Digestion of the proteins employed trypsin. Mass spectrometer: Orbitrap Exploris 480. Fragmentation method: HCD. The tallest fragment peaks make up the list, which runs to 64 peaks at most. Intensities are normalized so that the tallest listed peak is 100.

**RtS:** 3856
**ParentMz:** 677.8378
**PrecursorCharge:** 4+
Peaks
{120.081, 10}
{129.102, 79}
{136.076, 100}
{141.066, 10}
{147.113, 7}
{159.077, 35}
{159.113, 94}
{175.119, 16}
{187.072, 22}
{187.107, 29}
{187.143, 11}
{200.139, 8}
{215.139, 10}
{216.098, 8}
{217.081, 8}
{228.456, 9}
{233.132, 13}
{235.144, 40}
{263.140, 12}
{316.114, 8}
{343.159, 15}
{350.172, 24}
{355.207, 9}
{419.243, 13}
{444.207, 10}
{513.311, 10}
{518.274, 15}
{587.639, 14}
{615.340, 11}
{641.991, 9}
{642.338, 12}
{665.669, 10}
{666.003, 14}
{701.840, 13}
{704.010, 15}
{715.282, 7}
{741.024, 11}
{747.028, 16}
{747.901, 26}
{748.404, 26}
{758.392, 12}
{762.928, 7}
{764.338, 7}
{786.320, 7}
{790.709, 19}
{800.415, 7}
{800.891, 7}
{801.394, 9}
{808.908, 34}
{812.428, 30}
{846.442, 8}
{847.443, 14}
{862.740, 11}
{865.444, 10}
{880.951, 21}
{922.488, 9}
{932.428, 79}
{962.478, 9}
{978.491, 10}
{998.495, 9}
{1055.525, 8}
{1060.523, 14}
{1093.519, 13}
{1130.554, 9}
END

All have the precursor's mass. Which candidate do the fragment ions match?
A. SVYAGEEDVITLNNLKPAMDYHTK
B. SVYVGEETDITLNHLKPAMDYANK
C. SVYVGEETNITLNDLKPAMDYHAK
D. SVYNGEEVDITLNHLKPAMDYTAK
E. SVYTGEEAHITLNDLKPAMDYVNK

Candidate C: SVYVGEETNITLNDLKPAMDYHAK. How many b and y ions match? 4 for A, 7 for B, 14 for C, 3 for D and 4 for E.

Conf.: 99%
Annotation: 147.113 y1, 355.207 y3, 518.274 y4, 932.428 y8, 1060.523 y9, 701.840 y12++, 758.392 y13++, 808.908 y14++, 865.444 y15++, 922.488 y16++, 1130.554 y20++, 187.107 b2, 350.172 b3, 764.338 b7, 129.102 y1-H2O, 200.139 y2-H2O, 1093.519 y19-NH3++, 159.113 a2, 159.077 GE-CO internal, 187.072 GE internal, 187.143 IT-CO internal, 215.139 IT internal, 216.098 TN internal, 235.144 VY-CO internal, 263.140 VY internal, 316.114 GEE internal, 343.159 LND internal, 444.207 TLND internal, 715.282 PAMDYH internal, 136.076 imm Y